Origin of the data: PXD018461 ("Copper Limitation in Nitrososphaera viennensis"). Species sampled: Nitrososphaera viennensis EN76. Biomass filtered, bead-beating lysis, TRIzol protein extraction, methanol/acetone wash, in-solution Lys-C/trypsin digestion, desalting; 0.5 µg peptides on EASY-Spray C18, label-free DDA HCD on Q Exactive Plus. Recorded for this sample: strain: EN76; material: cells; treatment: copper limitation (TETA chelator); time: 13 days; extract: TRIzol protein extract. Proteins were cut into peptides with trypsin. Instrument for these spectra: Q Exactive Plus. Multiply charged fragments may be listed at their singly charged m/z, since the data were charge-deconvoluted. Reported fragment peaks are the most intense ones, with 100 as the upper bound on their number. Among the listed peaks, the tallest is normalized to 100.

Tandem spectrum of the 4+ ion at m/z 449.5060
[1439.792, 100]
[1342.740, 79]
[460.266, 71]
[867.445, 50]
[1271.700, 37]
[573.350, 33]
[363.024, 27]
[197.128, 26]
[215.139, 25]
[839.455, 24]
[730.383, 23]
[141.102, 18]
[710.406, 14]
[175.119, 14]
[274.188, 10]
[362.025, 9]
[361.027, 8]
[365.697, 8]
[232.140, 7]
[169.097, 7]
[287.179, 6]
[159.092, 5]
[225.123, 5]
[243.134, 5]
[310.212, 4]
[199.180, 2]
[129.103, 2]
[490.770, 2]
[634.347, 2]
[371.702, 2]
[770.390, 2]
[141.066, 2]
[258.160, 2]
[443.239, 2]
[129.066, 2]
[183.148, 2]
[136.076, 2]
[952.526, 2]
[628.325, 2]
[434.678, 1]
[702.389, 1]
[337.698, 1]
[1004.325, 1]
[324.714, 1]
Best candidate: ELIPAYRIEHIWVR
Certainty: firm
Not ruled out: none found
Modifications: none
Chemical formula: C85H131N23O20
Precursor mass error: +0.5 ppm
Explained intensity: 74%
Cleavages seen: 10 of 13
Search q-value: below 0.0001
Protein's organism: Nitrososphaera viennensis
Measured neutral mass: 1793.995 Da
Ions assigned: y1 175.119, y2 274.188, y3 460.266, y4 573.350, y4²⁺ 287.179, y5 710.406, y6 839.455, y9 1271.700, y10 1342.740, y11 1439.792, b2 243.134, y3-NH3 443.239, b2-H2O 225.123, a2 215.139, int PA-CO 141.102, int PA 169.097, int PAYRIE 730.383, Y immonium 136.076, W immonium 159.092